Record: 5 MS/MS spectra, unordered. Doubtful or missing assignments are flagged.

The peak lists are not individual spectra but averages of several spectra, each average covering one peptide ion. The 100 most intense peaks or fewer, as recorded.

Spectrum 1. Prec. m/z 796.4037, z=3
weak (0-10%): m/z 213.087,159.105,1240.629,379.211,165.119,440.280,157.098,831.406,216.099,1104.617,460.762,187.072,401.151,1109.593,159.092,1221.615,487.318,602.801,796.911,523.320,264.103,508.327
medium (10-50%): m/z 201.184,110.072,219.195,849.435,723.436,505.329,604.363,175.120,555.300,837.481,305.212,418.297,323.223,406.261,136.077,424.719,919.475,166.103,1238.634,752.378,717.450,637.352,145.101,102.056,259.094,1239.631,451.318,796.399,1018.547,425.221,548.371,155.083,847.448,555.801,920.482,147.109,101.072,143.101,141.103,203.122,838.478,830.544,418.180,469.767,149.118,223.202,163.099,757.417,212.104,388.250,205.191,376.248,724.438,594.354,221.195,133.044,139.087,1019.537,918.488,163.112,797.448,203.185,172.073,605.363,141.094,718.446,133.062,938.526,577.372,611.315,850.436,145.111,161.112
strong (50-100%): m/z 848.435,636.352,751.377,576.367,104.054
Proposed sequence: [+304.2054]-TVAFNTNGEMVAPN[+0.9840]GSIGFR
P(correct): 99%
Lower-ranked matches: none
Share of listed intensity explained: 48%
Peak identities: 102.056 -> imm(E), 104.054 -> imm(M), 175.120 -> y1+, 305.212 -> whole tag, 379.211 -> y3+, 406.261 -> b1+, 424.719 -> y8++, 425.221 -> y8++ M+1, 487.318 -> b2-H2O+, 505.329 -> b2+, 548.371 -> a3+, 576.367 -> b3+, 577.372 -> b3+ M+1, 636.352 -> y6+, 637.352 -> y6+ M+1, 723.436 -> b4+, 724.438 -> b4+ M+1, 751.377 -> y7+, 752.378 -> y7+ M+1, 796.399 -> parent+++, 831.406 -> y8-NH3+, 837.481 -> b5+, 838.478 -> b5+ M+1, 848.435 -> y8+, 849.435 -> y8+ M+1, 850.436 -> y8+ M+2, 919.475 -> y9+, 920.482 -> y9+ M+1, 938.526 -> b6+, 1018.547 -> y10+, 1019.537 -> y10+ M+1, 1109.593 -> b8+, 1221.615 -> b9-NH3+, 1238.634 -> b9+, 1239.631 -> b9+ M+1, 1240.629 -> b9+ M+2

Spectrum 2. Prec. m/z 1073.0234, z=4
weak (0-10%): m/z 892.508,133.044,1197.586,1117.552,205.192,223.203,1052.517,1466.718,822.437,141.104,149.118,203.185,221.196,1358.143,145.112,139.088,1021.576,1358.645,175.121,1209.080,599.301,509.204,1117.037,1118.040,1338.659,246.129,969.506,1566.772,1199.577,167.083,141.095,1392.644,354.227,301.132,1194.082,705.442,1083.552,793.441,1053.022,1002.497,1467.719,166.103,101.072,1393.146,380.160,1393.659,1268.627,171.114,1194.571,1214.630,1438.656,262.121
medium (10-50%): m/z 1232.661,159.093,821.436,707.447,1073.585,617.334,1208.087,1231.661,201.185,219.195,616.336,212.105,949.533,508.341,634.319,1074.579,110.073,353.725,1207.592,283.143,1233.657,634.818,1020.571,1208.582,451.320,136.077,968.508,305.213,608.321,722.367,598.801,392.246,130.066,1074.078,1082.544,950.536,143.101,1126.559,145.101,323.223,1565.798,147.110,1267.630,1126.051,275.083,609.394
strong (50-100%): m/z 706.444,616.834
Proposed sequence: [+304.2054]-SSEGGVFNNAAQVWNHTFYWNC[+57.0215]LAPNAGGEPTGK[+304.2054]
P(correct): 99%
Lower-ranked matches: none
Share of listed intensity explained: 58%
Peak identities: 101.072 -> imm(Q), 110.073 -> imm(H), 133.044 -> imm(C(cam)), 136.077 -> imm(Y), 159.093 -> imm(W), 212.105 -> internal-PN, 262.121 -> internal-FN, 275.083 -> internal-NC[+57.0215], 283.143 -> internal-APN, 301.132 -> internal-WN, 305.213 -> whole tag, 353.725 -> y4++, 354.227 -> y4++ M+1, 392.246 -> b1+, 451.320 -> y1+, 508.341 -> y2+, 608.321 -> b3+, 609.394 -> y3+, 616.336 -> y10++, 706.444 -> y4+, 707.447 -> y4+ M+1, 722.367 -> b5+, 793.441 -> a6+, 821.436 -> b6+, 822.437 -> b6+ M+1, 892.508 -> y6+, 949.533 -> y7+, 950.536 -> y7+ M+1, 968.508 -> b7+, 969.506 -> b7+ M+1, 1020.571 -> y8+, 1021.576 -> y8+ M+1, 1052.517 -> b17++, 1053.022 -> b17++ M+1, 1082.544 -> b8+, 1083.552 -> b8+ M+1, 1117.037 -> b18-H2O++, 1117.552 -> b18-H2O++ M+1, 1118.040 -> b18-H2O++ M+2, 1126.051 -> b18++, 1126.559 -> b18++ M+1, 1207.592 -> b19++, 1208.087 -> b19++ M+1, 1208.582 -> b19++ M+2, 1209.080 -> b19++ M+3, 1214.630 -> y10-NH3+, 1231.661 -> y10+, 1267.630 -> b10+, 1268.627 -> b10+ M+1, 1338.659 -> b11+, 1466.718 -> b12+, 1467.719 -> b12+ M+1, 1565.798 -> b13+

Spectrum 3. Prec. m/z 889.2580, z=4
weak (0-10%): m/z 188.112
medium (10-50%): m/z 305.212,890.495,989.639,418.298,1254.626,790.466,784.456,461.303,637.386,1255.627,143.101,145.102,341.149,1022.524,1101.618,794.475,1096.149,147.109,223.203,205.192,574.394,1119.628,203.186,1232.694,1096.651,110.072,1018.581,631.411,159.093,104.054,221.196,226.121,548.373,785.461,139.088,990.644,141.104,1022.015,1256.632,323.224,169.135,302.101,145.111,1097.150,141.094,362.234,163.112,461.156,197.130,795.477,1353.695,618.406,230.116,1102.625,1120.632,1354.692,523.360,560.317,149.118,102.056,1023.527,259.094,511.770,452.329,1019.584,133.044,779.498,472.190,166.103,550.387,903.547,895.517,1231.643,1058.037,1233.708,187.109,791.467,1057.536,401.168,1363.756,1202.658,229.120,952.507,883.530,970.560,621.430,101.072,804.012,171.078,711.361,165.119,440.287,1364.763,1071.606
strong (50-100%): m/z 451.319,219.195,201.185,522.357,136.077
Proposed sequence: [+304.2054]-LSLGDLDTLMPQDMINAK[+304.2054]PISAAVK[+304.2054]
P(correct): 99%
Lower-ranked matches: none
Share of listed intensity explained: 33%
Peak identities: 101.072 -> imm(Q), 104.054 -> imm(M), 230.116 -> internal-SAA, 305.212 -> whole tag, 341.149 -> internal-PQD, 401.168 -> internal-GDLD, 418.298 -> b1+, 451.319 -> y1+, 452.329 -> y1+ M+1, 472.190 -> internal-MPQD, 550.387 -> y2+, 618.406 -> b3+, 621.430 -> y3+, 779.498 -> y5+, 790.466 -> b5+, 791.467 -> b5+ M+1, 804.012 -> y10++, 903.547 -> b6+, 989.639 -> y7+, 990.644 -> y7+ M+1, 1018.581 -> b7+, 1019.584 -> b7+ M+1, 1096.149 -> y15++, 1096.651 -> y15++ M+1, 1097.150 -> y15++ M+2, 1101.618 -> b8-H2O+, 1102.625 -> b8-H2O+ M+1, 1119.628 -> b8+, 1120.632 -> b8+ M+1, 1232.694 -> b9+, 1233.708 -> b9+ M+1, 1363.756 -> b10+, 1364.763 -> b10+ M+1

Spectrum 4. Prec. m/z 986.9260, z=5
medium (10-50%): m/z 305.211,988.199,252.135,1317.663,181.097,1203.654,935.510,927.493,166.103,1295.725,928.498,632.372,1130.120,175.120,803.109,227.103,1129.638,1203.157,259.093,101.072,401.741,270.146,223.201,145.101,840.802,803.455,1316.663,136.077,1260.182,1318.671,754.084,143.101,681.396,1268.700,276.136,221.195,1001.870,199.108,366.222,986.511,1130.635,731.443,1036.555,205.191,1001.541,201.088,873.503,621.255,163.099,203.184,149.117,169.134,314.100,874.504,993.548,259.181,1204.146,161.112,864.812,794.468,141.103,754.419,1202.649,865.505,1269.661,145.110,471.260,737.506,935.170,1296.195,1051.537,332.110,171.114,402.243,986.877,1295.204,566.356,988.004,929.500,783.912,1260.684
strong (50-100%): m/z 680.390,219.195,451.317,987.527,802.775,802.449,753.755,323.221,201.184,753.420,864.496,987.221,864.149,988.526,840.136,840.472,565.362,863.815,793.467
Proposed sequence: [+304.2054]-K[+304.2054]K[+304.2054]PVNSWTC[+57.0215]EDFLAVDESFQPTAVGFAEALN[+0.9840]NK[+304.2054]
P(correct): 75%
Lower-ranked matches: [+304.2054]-K[+304.2054]K[+304.2054]PVNSWTC[+57.0215]EDFLAVDESFQPTAVGFAEALNN[+0.9840]K[+304.2054] (prob. 15%)
Same sequence; the site is what is uncertain.
Peak identities for the leading candidate: 101.072 -> imm(Q), 252.135 -> internal-PTA-H2O, 270.146 -> internal-PTA, 276.136 -> internal-GFA, 305.211 -> whole tag, 314.100 -> internal-DES-H2O, 332.110 -> internal-DES, 451.317 -> y1+, 565.362 -> y2+, 566.356 -> y2+ M+1, 680.390 -> y3+, 681.396 -> y3+ M+1, 737.506 -> b1+, 753.420 -> b11+++, 753.755 -> b11+++ M+1, 754.084 -> b11+++ M+2, 754.419 -> b11+++ M+3, 793.467 -> y4+, 794.468 -> y4+ M+1, 802.449 -> b12+++, 802.775 -> b12+++ M+1, 803.109 -> b12+++ M+2, 803.455 -> b12+++ M+3, 840.136 -> b13+++, 840.472 -> b13+++ M+1, 840.802 -> b13+++ M+2, 863.815 -> b14+++, 864.149 -> b14+++ M+1, 864.496 -> y5+, 865.505 -> y5+ M+1, 935.170 -> b16+++, 935.510 -> b16+++ M+1, 993.548 -> y6+, 1129.638 -> b11++, 1203.157 -> b12++, 1203.654 -> b12++ M+1, 1204.146 -> b12++ M+2, 1268.700 -> y9+, 1295.204 -> b14++, 1295.725 -> b14++ M+1

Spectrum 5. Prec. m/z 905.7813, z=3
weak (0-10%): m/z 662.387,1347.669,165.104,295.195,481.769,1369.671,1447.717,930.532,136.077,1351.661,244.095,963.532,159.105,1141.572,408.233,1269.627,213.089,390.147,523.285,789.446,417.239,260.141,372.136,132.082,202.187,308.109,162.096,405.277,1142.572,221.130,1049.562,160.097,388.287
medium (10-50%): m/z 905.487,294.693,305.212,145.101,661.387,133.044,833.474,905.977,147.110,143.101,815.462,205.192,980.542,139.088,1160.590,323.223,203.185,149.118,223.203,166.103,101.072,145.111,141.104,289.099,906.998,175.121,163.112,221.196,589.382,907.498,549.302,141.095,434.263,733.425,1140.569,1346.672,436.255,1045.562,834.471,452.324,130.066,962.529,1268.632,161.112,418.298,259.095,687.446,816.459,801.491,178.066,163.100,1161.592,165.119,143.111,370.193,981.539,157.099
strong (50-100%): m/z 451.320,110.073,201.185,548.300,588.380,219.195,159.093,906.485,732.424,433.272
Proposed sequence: [+304.2054]-QN[+0.9840]LATFC[+57.0215]QTWDDENVHK[+304.2054]
P(correct): 99%
Lower-ranked matches: none
Share of listed intensity explained: 55%
Peak identities: 101.072 -> imm(Q), 110.073 -> imm(H), 133.044 -> imm(C(cam)), 159.093 -> imm(W), 160.097 -> imm(W) M+1, 244.095 -> internal-EN, 289.099 -> internal-C[+57.0215]Q, 294.693 -> y2++, 295.195 -> y2++ M+1, 305.212 -> whole tag, 308.109 -> internal-FC[+57.0215], 372.136 -> internal-C[+57.0215]QT-H2O, 390.147 -> internal-C[+57.0215]QT, 405.277 -> a1+, 433.272 -> b1+, 451.320 -> y1+, 452.324 -> y1+ M+1, 523.285 -> y6++, 548.300 -> b2+, 549.302 -> b2+ M+1, 588.380 -> y2+, 589.382 -> y2+ M+1, 661.387 -> b3+, 662.387 -> b3+ M+1, 687.446 -> y3+, 732.424 -> b4+, 733.425 -> b4+ M+1, 801.491 -> y4+, 815.462 -> b5-H2O+, 816.459 -> b5-H2O+ M+1, 833.474 -> b5+, 834.471 -> b5+ M+1, 930.532 -> y5+, 962.529 -> b6-H2O+, 963.532 -> b6-H2O+ M+1, 980.542 -> b6+, 981.539 -> b6+ M+1, 1045.562 -> y6+, 1140.569 -> b7+, 1141.572 -> b7+ M+1, 1142.572 -> b7+ M+2, 1160.590 -> y7+, 1161.592 -> y7+ M+1, 1268.632 -> b8+, 1269.627 -> b8+ M+1, 1346.672 -> y8+, 1347.669 -> y8+ M+1, 1351.661 -> b9-H2O+, 1369.671 -> b9+, 1447.717 -> y9+

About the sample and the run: The sample was prepared from Escherichia coli. Fragmentation used: HCD.